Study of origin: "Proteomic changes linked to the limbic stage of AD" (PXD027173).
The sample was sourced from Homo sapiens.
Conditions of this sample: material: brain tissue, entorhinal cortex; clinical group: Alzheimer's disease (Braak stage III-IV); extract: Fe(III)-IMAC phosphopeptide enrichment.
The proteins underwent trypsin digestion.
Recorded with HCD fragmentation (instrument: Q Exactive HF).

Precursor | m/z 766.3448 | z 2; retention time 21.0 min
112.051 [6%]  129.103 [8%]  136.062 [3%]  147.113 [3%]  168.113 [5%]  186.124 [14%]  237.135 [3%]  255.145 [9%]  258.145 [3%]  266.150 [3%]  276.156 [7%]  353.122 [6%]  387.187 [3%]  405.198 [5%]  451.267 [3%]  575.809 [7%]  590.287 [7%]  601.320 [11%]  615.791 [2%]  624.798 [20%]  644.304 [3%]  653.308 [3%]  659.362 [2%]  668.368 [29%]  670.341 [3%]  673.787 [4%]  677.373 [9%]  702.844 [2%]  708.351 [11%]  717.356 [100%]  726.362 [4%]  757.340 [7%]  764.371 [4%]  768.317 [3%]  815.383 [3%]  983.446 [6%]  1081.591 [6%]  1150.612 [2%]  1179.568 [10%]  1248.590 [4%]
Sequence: GKS[+79.9663]PVSKS[+79.9663]PVEEK
Estimated confidence: very strong
Other contenders: n/a
Modifications: phosphorylation on S3 and phosphorylation on S8 | Elemental formula: C59H104N16O27P2 | Calculated monoisotopic mass: 1530.6732 Da | Precursor error: +1.2 ppm | Explained intensity: 74%
Ions assigned:
147.113	y1 +K
276.156	y2 +E
405.198	y3 +E
601.320	y5 +PV
768.317	y6 +S[+79.9663]
983.446	y8 +SK
1179.568	y10 +PV
590.287	y10²⁺
673.787	y11²⁺ +S[+79.9663]
186.124	b2 +GK
353.122	b3 +S[+79.9663]
764.371	b7
129.103	y1-H2O
258.145	y2-H2O
387.187	y3-H2O
670.341	y6-H3PO4
1081.591	y10-H3PO4
1248.590	y11-H3PO4
624.798	y11-H3PO4²⁺
168.113	b2-H2O
255.145	b3-H3PO4
451.267	b5-H3PO4
644.304	b12-H3PO4²⁺
717.356	prec-H3PO4²⁺
757.340	prec-H2O²⁺